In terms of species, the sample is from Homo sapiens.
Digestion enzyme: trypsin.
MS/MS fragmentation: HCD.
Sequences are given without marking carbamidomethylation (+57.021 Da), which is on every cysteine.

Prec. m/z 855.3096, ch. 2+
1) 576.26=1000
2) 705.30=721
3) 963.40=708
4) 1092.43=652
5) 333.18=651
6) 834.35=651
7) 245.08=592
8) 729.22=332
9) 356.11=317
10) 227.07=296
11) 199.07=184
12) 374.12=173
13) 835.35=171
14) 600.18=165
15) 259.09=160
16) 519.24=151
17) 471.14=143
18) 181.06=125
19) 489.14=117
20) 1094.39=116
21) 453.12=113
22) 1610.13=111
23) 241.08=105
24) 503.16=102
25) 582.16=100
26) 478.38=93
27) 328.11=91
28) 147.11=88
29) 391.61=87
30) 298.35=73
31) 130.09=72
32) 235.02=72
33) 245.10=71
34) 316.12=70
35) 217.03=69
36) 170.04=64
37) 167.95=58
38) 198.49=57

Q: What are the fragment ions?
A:
147.11  y1 +K
333.18  y3 +GE
519.24  y5 +GE
576.26  y6 +G
705.30  y7 +E
834.35  y8 +E
963.40  y9 +E
1092.43  y10 +E
245.08  b2 +ED
374.12  b3 +E
489.14  b4 +D
130.09  y1-NH3
227.07  b2-H2O
356.11  b3-H2O
471.14  b4-H2O
600.18  b5-H2O
729.22  b6-H2O
241.08  internal EE-H2O
259.09  internal EE
503.16  internal EDEE

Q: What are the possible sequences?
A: EDEDEEEEEGGEGEK
Chance of being right: 0.99

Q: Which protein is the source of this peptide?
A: Tripartite motif-containing protein 55 (TRIM55, Q9BYV6), residues 329 to 343.